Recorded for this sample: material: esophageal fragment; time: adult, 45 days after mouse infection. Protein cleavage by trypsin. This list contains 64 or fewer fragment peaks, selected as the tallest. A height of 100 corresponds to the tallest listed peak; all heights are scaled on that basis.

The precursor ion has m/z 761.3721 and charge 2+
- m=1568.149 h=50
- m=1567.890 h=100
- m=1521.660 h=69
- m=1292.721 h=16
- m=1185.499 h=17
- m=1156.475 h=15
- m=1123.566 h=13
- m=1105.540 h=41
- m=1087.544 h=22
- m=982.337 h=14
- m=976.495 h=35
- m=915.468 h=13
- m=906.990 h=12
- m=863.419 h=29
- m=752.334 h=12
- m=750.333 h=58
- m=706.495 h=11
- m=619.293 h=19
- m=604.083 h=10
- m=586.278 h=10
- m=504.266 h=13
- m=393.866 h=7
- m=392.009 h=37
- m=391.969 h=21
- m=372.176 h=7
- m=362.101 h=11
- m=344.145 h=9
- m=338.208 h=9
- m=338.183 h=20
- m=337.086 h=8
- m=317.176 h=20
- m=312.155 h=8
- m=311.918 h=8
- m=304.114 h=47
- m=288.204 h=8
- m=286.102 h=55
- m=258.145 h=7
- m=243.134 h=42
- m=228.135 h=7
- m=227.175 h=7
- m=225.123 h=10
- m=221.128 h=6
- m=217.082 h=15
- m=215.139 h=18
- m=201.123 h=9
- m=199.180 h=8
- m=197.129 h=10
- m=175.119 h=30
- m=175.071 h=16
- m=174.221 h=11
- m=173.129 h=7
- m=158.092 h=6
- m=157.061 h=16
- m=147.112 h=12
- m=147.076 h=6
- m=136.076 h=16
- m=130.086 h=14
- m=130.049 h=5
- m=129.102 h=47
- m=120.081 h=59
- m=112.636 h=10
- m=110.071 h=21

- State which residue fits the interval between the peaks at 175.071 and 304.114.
  For a gap of 129.043, the match is glutamate (E), with residue mass 129.043.

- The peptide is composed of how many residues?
  13 amino acid residues.

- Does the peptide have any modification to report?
  None.

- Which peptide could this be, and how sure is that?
  SSELELLMDDLEK (99%)

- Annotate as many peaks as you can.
  129.102 (y1-18), 130.086 (y1-17), 147.076 (a2), 147.112 (y1), 157.061 (b2-18), 175.071 (b2), 258.145 (y2-18), 286.102 (b3-18), 304.114 (b3), 344.145 (internal DDL), 362.101 (internal MDD), 372.176 (internal ELE), 504.266 (y4), 619.293 (y5), 750.333 (y6), 863.419 (y7), 976.495 (y8), 1105.540 (y9)

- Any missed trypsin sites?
  Zero.